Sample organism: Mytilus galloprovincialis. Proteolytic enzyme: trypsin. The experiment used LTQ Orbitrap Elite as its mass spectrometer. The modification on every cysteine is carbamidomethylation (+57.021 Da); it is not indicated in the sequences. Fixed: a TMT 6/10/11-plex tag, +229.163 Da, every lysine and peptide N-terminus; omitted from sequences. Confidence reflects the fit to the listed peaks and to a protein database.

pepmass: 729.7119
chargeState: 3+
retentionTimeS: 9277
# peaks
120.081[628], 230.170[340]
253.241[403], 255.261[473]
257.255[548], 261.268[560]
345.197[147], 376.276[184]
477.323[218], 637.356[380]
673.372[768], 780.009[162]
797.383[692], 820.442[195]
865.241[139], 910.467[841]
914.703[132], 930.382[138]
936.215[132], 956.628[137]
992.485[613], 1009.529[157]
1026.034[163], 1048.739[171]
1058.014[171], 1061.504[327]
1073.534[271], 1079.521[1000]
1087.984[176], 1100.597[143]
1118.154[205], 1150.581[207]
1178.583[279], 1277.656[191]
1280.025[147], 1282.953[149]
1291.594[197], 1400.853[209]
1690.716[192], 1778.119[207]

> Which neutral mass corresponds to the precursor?
It comes to 2186.114 Da, via (m/z − 1.00728) × 3.

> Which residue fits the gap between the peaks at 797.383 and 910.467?
The residue mass of leucine or isoleucine (L/I) is 113.084, which matches the gap of 113.084.

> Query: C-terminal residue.
Lysine (K).

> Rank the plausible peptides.
DLSQFGDSVVICCTK
Estimated probability: 0.99
Not ruled out: none close

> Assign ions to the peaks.
120.081 imm(F)
230.170 cleaved tag
345.197 b1
376.276 y1
477.323 y2
637.356 y3
673.372 b4
797.383 y4
820.442 b5
910.467 y5
992.485 b7
1009.529 y6
1061.504 b8-H2O
1079.521 b8
1178.583 b9
1277.656 b10